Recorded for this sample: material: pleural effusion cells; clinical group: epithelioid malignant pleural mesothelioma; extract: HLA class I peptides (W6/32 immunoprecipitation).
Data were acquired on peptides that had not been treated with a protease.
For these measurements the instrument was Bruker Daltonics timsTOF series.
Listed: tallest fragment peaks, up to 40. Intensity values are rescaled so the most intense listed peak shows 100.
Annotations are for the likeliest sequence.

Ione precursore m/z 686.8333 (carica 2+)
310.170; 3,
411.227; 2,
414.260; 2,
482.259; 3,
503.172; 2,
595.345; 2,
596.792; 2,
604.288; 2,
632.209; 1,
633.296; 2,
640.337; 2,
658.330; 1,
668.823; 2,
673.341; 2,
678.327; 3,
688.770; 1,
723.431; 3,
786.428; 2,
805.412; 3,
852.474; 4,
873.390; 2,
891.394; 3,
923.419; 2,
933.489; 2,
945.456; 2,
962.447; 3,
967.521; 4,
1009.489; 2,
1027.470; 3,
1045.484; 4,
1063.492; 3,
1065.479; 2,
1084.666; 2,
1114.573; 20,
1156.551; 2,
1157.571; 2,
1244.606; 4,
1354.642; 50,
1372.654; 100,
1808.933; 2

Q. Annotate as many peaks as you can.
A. y2 +KY 310.170 | y3 +T 411.227 | y4 +A 482.259 | y5 +I 595.345 | y6 +K 723.431 | y7 +E 852.474 | y8 +D 967.521 | y9 +F 1114.573 | b7 891.394 | b8 +A 962.447 | b9 +T 1063.492 | b4-H2O 503.172 | b5-H2O 632.209 | b7-H2O 873.390 | b9-H2O 1045.484 | precursor-NH3++ 678.327 | precursor 1372.654

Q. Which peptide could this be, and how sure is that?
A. EEFDEKIATKY (99%)